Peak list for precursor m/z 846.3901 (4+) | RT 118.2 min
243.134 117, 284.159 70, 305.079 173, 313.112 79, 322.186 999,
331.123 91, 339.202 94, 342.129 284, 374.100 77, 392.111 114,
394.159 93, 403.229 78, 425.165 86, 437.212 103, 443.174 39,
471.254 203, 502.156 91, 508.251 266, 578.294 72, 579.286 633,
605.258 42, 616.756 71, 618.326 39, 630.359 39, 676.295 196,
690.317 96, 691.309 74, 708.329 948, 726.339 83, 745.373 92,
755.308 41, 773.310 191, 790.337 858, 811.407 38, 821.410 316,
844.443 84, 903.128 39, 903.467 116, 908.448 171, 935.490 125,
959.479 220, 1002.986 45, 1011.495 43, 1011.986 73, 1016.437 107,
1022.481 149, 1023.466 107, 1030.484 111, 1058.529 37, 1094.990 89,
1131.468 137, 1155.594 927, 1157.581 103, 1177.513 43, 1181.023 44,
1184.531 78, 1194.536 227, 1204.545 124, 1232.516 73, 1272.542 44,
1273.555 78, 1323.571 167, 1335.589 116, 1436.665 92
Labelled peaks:
- y2+ +FR, 322.186
- y3+ +D, 437.212
- y4+ +A, 508.251
- y5+ +A, 579.286
- y6+ +E, 708.329
- y7+ +L, 821.410
- y8+ +S, 908.448
- y9+ +N, 1022.481
- y11+ +GD, 1194.536
- y12+ +E, 1323.571
- y13+ +I, 1436.665
- y18++, 1011.495
- b5+, 605.258
- b6+ +A, 676.295
- b7+ +N, 790.337
- b9+ +PE, 1016.437
- b10+ +D, 1131.468
- b11+ +T, 1232.516
- b11++, 616.756
- b18++, 1030.484
- b19++ +E, 1094.990
- b21++ +GD, 1181.023
- y6-H2O+, 690.317
- y6-NH3+, 691.309
- y11-NH3+, 1177.513
- y18-NH3++, 1002.986
- b7-CH4SO+, 726.339
- b7-NH3+, 773.310
- b23-H2O++, 1272.542
- internal IE, 243.134
- internal PED, 342.129
- internal PEDT, 443.174
Potential peptides:
1) KAM(+15.99)EEANPEDTEETLNKIEGDNSLEAADFR | very high, 99%
Chemical formula: C139H220N38O58S | Monoisotopic mass: 3381.5154 Da | Cleavages seen: 18 of 29 | Source protein: 1,3-beta-glucan synthase component FKS1 (FKS1, P38631) | Position in protein: 259-288 | Organism: Saccharomyces cerevisiae

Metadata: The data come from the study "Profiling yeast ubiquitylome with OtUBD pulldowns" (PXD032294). Species of origin: Saccharomyces cerevisiae. Sample details: material: whole cell lysate, affinity pulldown eluate; medium: YPD; time: mid-exponential phase. The protease used was trypsin. Which instrument? Q Exactive.